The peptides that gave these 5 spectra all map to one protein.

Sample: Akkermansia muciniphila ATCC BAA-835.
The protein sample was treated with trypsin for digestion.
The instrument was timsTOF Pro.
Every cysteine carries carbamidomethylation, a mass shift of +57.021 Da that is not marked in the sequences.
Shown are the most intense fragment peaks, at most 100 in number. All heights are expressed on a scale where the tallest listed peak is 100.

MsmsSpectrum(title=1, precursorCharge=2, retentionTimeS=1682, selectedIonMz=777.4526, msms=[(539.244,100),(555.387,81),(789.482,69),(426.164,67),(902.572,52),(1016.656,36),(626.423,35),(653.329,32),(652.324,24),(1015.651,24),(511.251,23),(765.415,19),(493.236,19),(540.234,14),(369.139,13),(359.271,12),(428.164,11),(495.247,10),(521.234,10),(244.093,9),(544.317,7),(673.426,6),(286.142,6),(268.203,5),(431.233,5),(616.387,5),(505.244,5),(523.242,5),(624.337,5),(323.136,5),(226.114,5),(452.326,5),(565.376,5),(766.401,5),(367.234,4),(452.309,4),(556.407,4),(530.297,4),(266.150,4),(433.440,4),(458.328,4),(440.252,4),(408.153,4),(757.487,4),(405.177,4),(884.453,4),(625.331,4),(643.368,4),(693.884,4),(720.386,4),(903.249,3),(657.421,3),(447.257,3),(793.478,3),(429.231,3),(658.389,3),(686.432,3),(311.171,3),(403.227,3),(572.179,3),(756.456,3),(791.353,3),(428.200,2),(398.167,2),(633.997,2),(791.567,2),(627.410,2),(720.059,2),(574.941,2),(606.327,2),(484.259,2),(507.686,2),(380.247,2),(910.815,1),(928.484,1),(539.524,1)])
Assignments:
- y3, 359.271
- y4, 458.328
- y5, 555.387
- y6, 626.423
- y7, 789.482
- y8, 902.572
- y9, 1015.651
- b4, 369.139
- b5, 426.164
- b6, 539.244
- b7, 652.324
- b8, 765.415
- b9, 928.484
- b5-H2O, 408.153
- b6-H2O, 521.234
- a3, 226.114
- a5, 398.167
- a6, 511.251
- a7, 624.337
- int ADG, 244.093
- int DGL, 286.142
- int APVV, 367.234
Top hit: [-17.0265]-QAADGLLLYAPVVLK (99%)

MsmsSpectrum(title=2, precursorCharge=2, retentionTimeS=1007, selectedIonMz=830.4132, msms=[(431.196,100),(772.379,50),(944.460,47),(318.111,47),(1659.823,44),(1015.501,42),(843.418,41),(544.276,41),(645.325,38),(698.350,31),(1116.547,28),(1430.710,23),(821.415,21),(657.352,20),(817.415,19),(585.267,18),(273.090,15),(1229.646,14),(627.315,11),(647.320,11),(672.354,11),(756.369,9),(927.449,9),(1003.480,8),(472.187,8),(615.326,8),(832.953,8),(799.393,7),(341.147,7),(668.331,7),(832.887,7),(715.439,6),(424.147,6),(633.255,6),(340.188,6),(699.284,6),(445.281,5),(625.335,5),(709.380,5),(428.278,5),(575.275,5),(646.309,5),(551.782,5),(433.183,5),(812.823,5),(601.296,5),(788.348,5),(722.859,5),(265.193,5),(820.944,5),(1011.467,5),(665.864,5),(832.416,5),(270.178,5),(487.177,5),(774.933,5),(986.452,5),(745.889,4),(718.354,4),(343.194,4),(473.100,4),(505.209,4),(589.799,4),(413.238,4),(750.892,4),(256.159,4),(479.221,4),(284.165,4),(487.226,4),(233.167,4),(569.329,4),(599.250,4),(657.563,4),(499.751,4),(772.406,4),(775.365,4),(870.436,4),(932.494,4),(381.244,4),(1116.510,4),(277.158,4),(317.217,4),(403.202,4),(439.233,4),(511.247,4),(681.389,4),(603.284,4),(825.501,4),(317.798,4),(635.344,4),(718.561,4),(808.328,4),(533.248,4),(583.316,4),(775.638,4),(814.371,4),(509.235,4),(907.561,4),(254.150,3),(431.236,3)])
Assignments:
- y3, 317.217
- y4, 445.281
- y6, 657.352
- y7, 772.379
- y8, 843.418
- y9, 944.460
- y10, 1015.501
- y11, 1116.547
- y12, 1229.646
- y12++, 615.326
- b3, 318.111
- b4, 431.196
- b5, 544.276
- b6, 645.325
- b8, 817.415
- b10, 1003.480
- y9-NH3, 927.449
- y10-NH3++, 499.751
- b6-H2O, 627.315
- b7-H2O, 698.350
- b8-H2O, 799.393
- b9-H2O, 870.436
- a4, 403.202
- parent-H2O++, 821.415
- parent, 1659.823
- int PDQ, 341.147
- int PDQAV, 511.247
Top hit: DAMIITATADPDQAVK (99%)

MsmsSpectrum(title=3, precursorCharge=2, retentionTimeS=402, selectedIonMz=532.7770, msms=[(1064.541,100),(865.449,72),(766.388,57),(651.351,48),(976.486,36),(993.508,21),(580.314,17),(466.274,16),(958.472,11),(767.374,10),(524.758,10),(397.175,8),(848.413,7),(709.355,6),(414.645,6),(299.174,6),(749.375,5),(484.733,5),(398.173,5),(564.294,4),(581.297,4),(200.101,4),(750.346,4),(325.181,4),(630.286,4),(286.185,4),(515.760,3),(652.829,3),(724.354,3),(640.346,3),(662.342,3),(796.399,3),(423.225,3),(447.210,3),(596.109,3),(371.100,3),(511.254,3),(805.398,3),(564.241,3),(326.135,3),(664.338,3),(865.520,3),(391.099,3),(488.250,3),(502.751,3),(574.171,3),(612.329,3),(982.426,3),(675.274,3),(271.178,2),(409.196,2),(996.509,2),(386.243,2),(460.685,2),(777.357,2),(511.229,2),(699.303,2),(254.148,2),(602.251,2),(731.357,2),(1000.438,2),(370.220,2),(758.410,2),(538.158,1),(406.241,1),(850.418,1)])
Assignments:
- y3, 466.274
- y4, 580.314
- y5, 651.351
- y6, 766.388
- y7, 865.449
- y8, 993.508
- b2, 200.101
- b3, 299.174
- y2-NH3, 286.185
- y7-NH3, 848.413
- y8-NH3, 976.486
- y8-H2O++, 488.250
- b4-NH3, 397.175
- a3, 271.178
- parent, 1064.541
Top hit: AQVDANYKR (99%)

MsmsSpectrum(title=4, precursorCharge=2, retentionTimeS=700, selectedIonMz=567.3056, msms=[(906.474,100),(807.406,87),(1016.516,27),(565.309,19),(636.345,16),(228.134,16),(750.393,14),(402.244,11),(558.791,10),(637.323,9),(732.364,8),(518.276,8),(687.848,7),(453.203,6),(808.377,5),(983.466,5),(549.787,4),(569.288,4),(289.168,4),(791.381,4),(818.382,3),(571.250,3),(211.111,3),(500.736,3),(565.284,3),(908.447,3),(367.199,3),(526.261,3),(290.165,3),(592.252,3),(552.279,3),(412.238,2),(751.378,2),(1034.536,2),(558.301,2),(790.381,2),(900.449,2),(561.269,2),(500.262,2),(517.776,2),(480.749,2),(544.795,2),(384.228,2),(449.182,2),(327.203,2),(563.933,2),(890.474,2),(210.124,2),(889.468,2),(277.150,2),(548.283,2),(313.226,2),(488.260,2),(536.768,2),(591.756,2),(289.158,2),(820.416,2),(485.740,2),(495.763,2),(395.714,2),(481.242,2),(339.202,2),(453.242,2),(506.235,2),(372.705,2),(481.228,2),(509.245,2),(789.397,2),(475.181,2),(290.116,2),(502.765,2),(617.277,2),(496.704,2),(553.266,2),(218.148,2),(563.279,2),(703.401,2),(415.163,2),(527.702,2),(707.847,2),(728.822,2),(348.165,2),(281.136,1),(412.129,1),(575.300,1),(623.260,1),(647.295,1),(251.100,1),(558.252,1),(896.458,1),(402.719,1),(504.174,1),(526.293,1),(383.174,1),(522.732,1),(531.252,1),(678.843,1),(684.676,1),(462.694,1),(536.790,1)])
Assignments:
- y2, 289.158
- y3, 402.244
- y4, 565.309
- y5, 636.345
- y6, 750.393
- y7, 807.406
- y8, 906.474
- y9, 1034.536
- y9++, 517.776
- b2, 228.134
- b3, 327.203
- b4, 384.228
- b7, 732.364
- y4-NH3, 548.283
- y7-NH3, 790.381
- b2-H2O, 210.124
- b2-NH3, 211.111
- b4-NH3, 367.199
- b5-NH3, 481.242
- b6-NH3, 552.279
- parent-H2O++, 558.301
- parent-NH3++, 558.791
Top hit: VQVGNAYINR (99%)

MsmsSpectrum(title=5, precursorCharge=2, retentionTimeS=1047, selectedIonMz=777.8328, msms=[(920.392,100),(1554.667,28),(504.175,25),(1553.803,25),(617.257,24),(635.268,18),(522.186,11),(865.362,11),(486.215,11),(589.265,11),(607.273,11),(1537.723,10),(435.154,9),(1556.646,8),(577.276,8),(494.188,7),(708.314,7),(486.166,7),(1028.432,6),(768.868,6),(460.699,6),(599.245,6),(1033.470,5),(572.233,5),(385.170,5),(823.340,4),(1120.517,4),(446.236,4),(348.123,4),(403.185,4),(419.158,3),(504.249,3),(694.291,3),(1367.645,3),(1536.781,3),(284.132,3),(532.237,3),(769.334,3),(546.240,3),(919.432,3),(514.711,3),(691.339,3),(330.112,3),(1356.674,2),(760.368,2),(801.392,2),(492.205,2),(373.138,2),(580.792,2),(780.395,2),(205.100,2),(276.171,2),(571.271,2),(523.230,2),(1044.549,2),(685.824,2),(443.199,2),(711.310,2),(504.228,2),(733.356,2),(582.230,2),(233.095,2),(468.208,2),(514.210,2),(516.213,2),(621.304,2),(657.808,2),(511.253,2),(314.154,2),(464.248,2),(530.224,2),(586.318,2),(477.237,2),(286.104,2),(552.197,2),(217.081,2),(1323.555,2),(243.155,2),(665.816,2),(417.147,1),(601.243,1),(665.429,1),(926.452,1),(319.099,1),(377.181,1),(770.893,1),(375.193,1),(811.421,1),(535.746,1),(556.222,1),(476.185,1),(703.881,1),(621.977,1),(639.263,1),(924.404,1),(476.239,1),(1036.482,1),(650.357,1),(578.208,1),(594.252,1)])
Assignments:
- y3, 375.193
- y4, 446.236
- y5, 577.276
- y6, 708.314
- y7, 823.340
- y8, 920.392
- y8++, 460.699
- y9, 1033.470
- y10, 1120.517
- b2, 233.095
- b3, 348.123
- b4, 435.154
- b5, 522.186
- b6, 635.268
- b3-H2O, 330.112
- b4-H2O, 417.147
- b5-H2O, 504.175
- b6-H2O, 617.257
- a2, 205.100
- a5, 494.188
- a6, 607.273
- int TD, 217.081
Top hit: MTDSSIPDMMAEAR (99%)

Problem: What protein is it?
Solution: L-glutamate gamma-semialdehyde dehydrogenase (Amuc_2066, B2UPA5).

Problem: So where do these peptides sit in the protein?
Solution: MTDSSIPDMMAEAR (1-14), AQVDANYKR (339-347), QAADGLLLYAPVVLK (407-421), DAMIITATADPDQAVK (767-782), VQVGNAYINR (940-949).

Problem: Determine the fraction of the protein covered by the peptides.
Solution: Sequence coverage: 64/1193 residues, 5%.